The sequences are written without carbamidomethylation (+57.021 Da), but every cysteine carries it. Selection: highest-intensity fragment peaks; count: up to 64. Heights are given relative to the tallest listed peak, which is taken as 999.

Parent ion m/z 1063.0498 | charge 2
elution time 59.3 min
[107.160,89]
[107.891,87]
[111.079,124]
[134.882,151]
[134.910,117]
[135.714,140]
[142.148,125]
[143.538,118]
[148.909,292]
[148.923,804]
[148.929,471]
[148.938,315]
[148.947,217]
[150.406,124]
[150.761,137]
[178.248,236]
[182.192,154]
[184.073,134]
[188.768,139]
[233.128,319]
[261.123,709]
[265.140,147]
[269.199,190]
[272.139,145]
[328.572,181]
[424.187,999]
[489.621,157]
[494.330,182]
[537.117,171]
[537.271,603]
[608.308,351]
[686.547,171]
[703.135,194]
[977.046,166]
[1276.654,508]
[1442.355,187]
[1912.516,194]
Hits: {"[+26.0157]-AYYLAQIPFTAEQLAASNK": "40%"}
Precursor neutral mass: 2124.085 Da
Assignments: {"b3": 424.187, "b2": 261.123, "b4": 537.271, "y12": 1276.654, "b5": 608.308, "a2": 233.128}

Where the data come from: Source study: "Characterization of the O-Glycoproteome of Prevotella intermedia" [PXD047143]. Source organism: Prevotella intermedia ATCC 25611 = DSM 20706. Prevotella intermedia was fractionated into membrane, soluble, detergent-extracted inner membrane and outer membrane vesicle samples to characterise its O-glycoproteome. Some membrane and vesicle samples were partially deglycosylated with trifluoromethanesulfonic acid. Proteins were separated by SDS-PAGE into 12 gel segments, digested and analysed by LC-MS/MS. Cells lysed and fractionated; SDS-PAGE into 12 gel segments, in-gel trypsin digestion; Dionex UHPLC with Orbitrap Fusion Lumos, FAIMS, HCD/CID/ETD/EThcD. Sample conditions: strain: ATCC 25611. Peptides were generated by digestion with trypsin. The measurements were made on Orbitrap Fusion Lumos.